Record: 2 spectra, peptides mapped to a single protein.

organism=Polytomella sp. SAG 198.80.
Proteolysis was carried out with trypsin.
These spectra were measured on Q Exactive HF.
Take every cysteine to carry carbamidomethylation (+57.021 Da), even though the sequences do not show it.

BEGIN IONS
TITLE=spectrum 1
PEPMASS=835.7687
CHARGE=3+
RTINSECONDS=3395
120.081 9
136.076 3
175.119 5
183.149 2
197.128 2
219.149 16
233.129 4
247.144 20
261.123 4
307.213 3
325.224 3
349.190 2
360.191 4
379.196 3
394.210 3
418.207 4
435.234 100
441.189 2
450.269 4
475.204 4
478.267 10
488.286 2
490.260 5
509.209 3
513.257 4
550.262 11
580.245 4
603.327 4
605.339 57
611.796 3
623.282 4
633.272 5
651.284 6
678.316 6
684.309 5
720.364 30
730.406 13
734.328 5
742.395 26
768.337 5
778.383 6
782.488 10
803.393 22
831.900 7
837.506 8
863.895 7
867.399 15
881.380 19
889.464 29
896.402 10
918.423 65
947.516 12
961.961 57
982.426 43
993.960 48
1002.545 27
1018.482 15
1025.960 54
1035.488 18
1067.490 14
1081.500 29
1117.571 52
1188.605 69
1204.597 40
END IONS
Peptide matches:
1) KPVYIEISCNIADLFHPSFVR [almost certain, 99%]
What each peak is:
| m/z | ion |
|---|---|
| 120.081 | immonium F |
| 136.076 | immonium Y |
| 175.119 | y1 |
| 307.213 | b3-H2O |
| 325.224 | b3 |
| 360.191 | internal PVY |
| 488.286 | b4 |
| 605.339 | y5 |
| 730.406 | b6 |
| 742.395 | y6 |
| 831.900 | y14++ |
| 889.464 | y7 |
| 1002.545 | y8 |
| 1117.571 | y9 |
| 1188.605 | y10 |
| 1204.597 | b10 |

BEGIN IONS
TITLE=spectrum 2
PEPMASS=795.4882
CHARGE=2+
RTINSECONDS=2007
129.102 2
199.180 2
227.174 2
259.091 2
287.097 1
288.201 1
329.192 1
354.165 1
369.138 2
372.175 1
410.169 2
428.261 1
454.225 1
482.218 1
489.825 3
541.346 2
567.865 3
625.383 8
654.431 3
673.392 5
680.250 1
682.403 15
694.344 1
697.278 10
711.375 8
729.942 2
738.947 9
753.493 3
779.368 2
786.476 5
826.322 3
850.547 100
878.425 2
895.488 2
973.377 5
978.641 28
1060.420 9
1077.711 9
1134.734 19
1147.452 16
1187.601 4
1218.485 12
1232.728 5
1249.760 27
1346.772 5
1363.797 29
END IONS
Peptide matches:
1) ILNN(+0.98)GVKPVLLVGPR [almost certain, 99%]
What each peak is:
| m/z | ion |
|---|---|
| 199.180 | a2 |
| 227.174 | b2 |
| 287.097 | internal NN(+0.98)G |
| 329.192 | y3 |
| 428.261 | y4 |
| 489.825 | y9++ |
| 541.346 | y5 |
| 567.865 | y11++ |
| 625.383 | y12++ |
| 654.431 | y6 |
| 682.403 | y13++ |
| 738.947 | y14++ |
| 753.493 | y7 |
| 786.476 | p-H2O++ |
| 850.547 | y8 |
| 978.641 | y9 |
| 1077.711 | y10 |
| 1134.734 | y11 |
| 1232.728 | y12-NH3 |
| 1249.760 | y12 |
| 1346.772 | y13-NH3 |
| 1363.797 | y13 |

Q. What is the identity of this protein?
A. pyruvate decarboxylase (PPAR00522_LOCUS19080, A0A7S0VED7, Polytomella parva).

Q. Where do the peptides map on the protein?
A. KPVYIEISCNIADLFHPSFVR (162-182), ILNNGVKPVLLVGPR (209-223).

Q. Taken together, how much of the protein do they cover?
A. covered=36; length=570 residues; coverage=6%